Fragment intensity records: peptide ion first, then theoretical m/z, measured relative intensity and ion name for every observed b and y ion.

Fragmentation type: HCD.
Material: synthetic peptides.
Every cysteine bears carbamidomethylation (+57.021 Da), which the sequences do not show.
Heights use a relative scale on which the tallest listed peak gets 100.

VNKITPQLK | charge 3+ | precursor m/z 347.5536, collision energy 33
147.113 39 y1
214.119 6 b2
260.197 37 y2
327.203 1 b6(2+)
342.214 5 b3
388.255 12 y3
414.271 4 y7(2+)
455.298 8 b4
485.308 100 y4
556.345 2 b5
586.356 42 y5
699.440 19 y6

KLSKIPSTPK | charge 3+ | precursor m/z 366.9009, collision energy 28
147.113 7 y1
242.186 5 b2
244.166 44 y2
265.153 63 y5(2+)
285.702 5 b5(2+)
329.218 16 b3
345.213 10 y3
385.742 3 y7(2+)
429.258 7 y8(2+)
432.245 15 y4
457.313 30 b4
476.795 2 b9(2+)
485.800 9 y9(2+)
529.298 100 y5
570.397 6 b5
642.382 8 y6
770.477 2 y7
857.509 2 y8

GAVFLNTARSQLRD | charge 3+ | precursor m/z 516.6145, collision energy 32
129.066 4 b2
228.134 9 b3
375.203 1 b4
423.233 2 y7(2+)
473.757 4 y8(2+)
530.778 23 y9(2+)
531.289 11 y4
587.320 54 y10(2+)
618.321 2 y5
660.855 100 y11(2+)
710.389 22 y12(2+)

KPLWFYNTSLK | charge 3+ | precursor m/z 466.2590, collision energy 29
147.113 16 y1
226.155 14 b2
260.197 13 y2
263.163 1 b4(2+)
339.239 18 b3
347.229 21 y3
363.195 4 y6(2+)
436.729 1 y7(2+)
448.277 32 y4
525.318 43 b4
562.320 82 y5
672.387 100 b5
725.383 54 y6
835.450 12 b6
872.451 9 y7
949.493 4 b7